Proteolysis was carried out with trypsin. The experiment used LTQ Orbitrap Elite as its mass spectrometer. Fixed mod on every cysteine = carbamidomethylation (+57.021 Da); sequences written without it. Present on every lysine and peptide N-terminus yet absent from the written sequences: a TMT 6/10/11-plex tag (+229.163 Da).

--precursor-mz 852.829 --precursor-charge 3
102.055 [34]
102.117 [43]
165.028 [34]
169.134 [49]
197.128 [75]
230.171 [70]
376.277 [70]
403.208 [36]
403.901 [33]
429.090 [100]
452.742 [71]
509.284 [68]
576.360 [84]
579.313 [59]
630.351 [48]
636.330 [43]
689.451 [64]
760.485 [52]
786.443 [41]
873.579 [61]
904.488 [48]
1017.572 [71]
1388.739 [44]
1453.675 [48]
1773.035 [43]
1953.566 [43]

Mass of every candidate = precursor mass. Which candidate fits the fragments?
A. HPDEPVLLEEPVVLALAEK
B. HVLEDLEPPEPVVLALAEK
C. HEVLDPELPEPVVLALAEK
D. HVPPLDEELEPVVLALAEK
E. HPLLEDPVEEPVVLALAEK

HPDEPVLLEEPVVLALAEK (A). The b and y ions that match come to 12 for A, 6 for B, 6 for C, 8 for D and 6 for E.

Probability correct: 0.99
Peaks accounted for: 102.055 is imm E, 169.134 is internal PV-CO, 197.128 is internal PV, 230.171 is whole tag, 376.277 is y1, 403.208 is b5^2, 452.742 is b6^2, 509.284 is b7^2, 576.360 is y3, 579.313 is b3, 630.351 is b9^2, 689.451 is y4, 760.485 is y5, 873.579 is y6, 904.488 is b6, 1017.572 is b7, 1388.739 is b10